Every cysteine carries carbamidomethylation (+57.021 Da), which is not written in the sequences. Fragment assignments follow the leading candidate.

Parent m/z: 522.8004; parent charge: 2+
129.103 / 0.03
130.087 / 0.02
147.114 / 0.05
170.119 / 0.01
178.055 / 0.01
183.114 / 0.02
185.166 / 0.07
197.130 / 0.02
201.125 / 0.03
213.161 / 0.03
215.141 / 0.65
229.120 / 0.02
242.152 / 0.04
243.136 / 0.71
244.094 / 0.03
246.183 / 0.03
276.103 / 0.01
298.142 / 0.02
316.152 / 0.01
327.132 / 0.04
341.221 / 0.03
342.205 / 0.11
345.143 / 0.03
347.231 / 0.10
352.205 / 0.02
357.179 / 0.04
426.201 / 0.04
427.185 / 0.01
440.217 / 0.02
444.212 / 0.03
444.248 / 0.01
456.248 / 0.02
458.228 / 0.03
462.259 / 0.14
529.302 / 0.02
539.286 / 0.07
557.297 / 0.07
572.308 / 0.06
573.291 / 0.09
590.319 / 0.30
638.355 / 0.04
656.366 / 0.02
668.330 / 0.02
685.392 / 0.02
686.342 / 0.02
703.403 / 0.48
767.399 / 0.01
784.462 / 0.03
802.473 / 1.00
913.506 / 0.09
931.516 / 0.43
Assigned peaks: 802.473 y7; 243.136 b2; 215.141 a2; 703.403 y6; 931.516 y8; 590.319 y5; 462.259 y4; 342.205 b3; 347.231 y3; 573.291 y5-NH3; 913.506 y8-H2O; 185.166 internal VI-CO; 572.308 y5-H2O; 147.114 y1; 327.132 internal QDT-H2O; 357.179 internal IQD; 242.152 internal IQ; 244.094 internal QD; 345.143 internal QDT; 784.462 y7-H2O; 201.125 internal TV; 213.161 internal VI; 444.212 internal QDTV; 341.221 internal VIQ; 458.228 internal IQDT; 129.103 y1-H2O; 246.183 y2; 298.142 internal DTV-H2O; 456.248 internal VIQD; 352.205 y6++; 229.120 internal EV; 130.087 y1-NH3; 685.392 y6-H2O; 183.114 internal TV-H2O; 444.248 y4-H2O; 316.152 internal DTV
Sequences that fit: {"IEVIQDTVK": "99%"}
Chemical formula: C46H81N11O16; Theoretical neutral mass: 1043.5863 Da; Mass error: -0.0 ppm; Explained intensity: 93%; Cleavages seen: 8 of 8; Protein match: 5-methyltetrahydrofolate:corrinoid/iron-sulfur protein co-methyltransferase (acsE, Q1PYX7); Position in protein: 61-69; Protein's organism: Kuenenia stuttgartiensis; Observed mass: 1043.586 Da; Order not shown by the fragments: none

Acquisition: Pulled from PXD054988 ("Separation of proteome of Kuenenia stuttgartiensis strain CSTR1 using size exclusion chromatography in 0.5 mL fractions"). The sample originates from Candidatus Kuenenia stuttgartensis. Conditions of this sample: run type: fraction series; strain: CSTR1; material: cell extract; extract: size exclusion fraction F17 (0.5 mL); fraction: F17. The sample was digested using trypsin. Fragmentation was carried out by HCD, with Orbitrap Fusion as the instrument.